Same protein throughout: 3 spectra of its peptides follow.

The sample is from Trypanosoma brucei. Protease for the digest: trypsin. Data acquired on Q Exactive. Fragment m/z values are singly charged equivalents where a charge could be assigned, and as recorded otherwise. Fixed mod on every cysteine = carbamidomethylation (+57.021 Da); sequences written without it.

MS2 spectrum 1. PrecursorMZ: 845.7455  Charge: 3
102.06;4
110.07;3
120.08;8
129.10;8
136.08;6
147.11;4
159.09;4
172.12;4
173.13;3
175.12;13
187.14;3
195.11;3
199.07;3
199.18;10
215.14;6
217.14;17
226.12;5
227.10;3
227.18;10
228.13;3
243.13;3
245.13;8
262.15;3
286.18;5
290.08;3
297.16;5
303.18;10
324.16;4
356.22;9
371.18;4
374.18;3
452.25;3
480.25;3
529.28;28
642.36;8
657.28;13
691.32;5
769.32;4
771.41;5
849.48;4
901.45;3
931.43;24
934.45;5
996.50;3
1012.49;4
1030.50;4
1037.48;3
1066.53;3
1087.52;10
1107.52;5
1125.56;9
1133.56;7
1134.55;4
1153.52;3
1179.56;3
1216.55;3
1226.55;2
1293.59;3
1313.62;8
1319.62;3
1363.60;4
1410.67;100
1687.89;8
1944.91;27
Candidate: LLELPQACAEPPEGVCELPQER (confidence 99%)
Fragment annotation: 1410.67 (y12), 529.28 (y4), 931.43 (y7), 175.12 (y1), 1087.52 (y9), 199.18 (a2), 227.18 (b2), 1125.56 (b10), 356.22 (b3), 642.36 (y5), 1313.62 (y11), 215.14 (internal-LE-CO), 771.41 (y6), 297.16 (internal-PQA), 226.12 (internal-PQ), 102.06 (Imm-E), 324.16 (internal-EPP), 1030.50 (y8), 1012.49 (y8-H2O), 227.10 (internal-EP), 290.08 (internal-CE), 996.50 (b9), 243.13 (internal-LE), 1216.55 (y10), 480.25 (internal-PPEGV), 195.11 (internal-PP)

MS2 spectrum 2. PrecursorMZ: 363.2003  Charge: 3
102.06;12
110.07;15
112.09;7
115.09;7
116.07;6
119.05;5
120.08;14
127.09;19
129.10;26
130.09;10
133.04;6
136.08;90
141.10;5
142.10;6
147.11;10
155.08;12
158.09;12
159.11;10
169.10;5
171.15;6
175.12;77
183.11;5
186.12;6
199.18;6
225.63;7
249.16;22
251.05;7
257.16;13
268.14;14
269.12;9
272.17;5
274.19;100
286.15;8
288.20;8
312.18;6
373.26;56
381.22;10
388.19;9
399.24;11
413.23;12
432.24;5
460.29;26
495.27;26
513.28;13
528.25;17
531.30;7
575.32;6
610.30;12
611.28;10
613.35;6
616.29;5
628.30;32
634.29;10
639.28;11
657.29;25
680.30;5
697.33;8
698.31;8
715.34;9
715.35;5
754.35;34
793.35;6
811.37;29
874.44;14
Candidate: ERLNDSVVR (confidence 99%)
Fragment annotation: 274.19 (y2), 175.12 (y1), 373.26 (y3), 628.30 (b5), 460.29 (y4), 495.27 (b4-H2O), 268.14 (b2-H2O), 513.28 (b4), 257.16 (y2-NH3), 610.30 (b5-H2O), 102.06 (a1), 158.09 (y1-NH3), 399.24 (b3), 611.28 (b5-NH3), 381.22 (b3-H2O), 269.12 (b2-NH3), 715.34 (b6), 286.15 (b2), 698.31 (b6-NH3), 697.33 (b6-H2O), 112.09 (Imm-R-NH3), 575.32 (y5)

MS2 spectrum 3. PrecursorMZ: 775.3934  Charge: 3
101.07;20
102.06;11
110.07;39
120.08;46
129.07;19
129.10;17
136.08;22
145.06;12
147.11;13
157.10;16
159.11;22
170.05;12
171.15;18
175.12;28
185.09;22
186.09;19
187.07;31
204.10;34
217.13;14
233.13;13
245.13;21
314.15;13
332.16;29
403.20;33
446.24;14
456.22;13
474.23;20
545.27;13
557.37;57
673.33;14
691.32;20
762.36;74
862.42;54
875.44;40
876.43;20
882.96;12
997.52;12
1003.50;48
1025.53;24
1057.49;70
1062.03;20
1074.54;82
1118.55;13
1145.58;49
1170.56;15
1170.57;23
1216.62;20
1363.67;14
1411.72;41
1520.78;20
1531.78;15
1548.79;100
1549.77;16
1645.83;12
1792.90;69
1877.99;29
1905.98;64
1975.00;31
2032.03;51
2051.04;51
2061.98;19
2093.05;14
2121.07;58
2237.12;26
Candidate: NSTERPTAAELLQHPFLSGANA (confidence 99%)
Fragment annotation: 1548.79 (b14), 1057.49 (b10), 1792.90 (b16), 1905.98 (b17), 2121.07 (b20), 2032.03 (b19-H2O), 120.08 (Imm-F), 1411.72 (b13), 110.07 (Imm-H), 204.10 (y2), 187.07 (y2-NH3), 1975.00 (b18-H2O), 1877.99 (a17), 332.16 (y4), 1025.53 (b19^2), 1170.57 (b11), 245.13 (internal-PF), 1062.03 (y20^2), 101.07 (Imm-Q), 474.23 (internal-STER), 1520.78 (y15-H2O), 129.07 (internal-GA), 186.09 (y2-H2O), 1531.78 (b14-NH3), 217.13 (internal-PF-CO), 314.15 (y4-H2O), 456.22 (b9-NH3^2), 1645.83 (b15), 145.06 (internal-SG), 102.06 (Imm-E)

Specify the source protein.
mitogen-activated protein kinase kinase (Tb11.02.4530, Q385A0).

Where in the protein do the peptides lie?
LLELPQACAEPPEGVCELPQER (24-45), ERLNDSVVR (206-214), NSTERPTAAELLQHPFLSGANA (386-407).

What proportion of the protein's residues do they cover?
They account for 53 of the protein's 407 residues (13%).